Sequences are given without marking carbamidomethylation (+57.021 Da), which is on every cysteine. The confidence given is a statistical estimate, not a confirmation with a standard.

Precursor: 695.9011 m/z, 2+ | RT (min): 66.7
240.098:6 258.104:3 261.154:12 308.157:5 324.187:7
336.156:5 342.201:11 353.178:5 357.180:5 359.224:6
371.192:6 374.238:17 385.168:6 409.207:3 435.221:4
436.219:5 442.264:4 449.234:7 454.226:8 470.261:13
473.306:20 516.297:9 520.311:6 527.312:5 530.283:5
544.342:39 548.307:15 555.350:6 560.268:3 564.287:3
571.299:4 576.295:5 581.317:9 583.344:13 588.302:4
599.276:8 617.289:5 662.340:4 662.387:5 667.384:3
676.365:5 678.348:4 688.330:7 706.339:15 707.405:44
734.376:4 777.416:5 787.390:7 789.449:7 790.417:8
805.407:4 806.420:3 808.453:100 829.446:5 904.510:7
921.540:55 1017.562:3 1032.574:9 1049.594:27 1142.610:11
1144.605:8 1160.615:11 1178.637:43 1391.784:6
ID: LVEQLTYAVLNK, very strong, 99%
Calculated monoisotopic mass: 1389.7868 Da
Mass error: +0.6 ppm
Cleavages seen: 9 of 11
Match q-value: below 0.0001
Protein match: Complement component c3b, tandem duplicate 2 (LOC109047018, A0A8C2FSH7)
Residues whose order the peaks leave open: L1-V2, N11-K12
Fragment annotation: {"261.15": "y2", "324.19": "b3-18", "336.16": "internal TYA", "342.20": "b3", "353.18": "internal EQL-18", "371.19": "internal EQL", "374.24": "y3", "435.22": "internal TYAV", "442.26": "a4", "449.23": "internal LTYA", "470.26": "b4", "473.31": "y4", "516.30": "y9-18^2", "527.31": "y5-17", "544.34": "y5", "555.35": "a5", "583.34": "b5", "707.41": "y6", "808.45": "y7", "829.45": "b7-18", "904.51": "y8-17", "921.54": "y8", "1017.56": "b9", "1032.57": "y9-17", "1049.59": "y9", "1178.64": "y10"}

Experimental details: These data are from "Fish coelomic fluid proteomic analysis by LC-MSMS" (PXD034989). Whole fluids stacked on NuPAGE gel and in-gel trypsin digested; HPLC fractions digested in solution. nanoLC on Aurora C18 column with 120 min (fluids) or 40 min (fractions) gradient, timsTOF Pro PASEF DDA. The digest was prepared with trypsin. Acquisition was done on timsTOF Pro.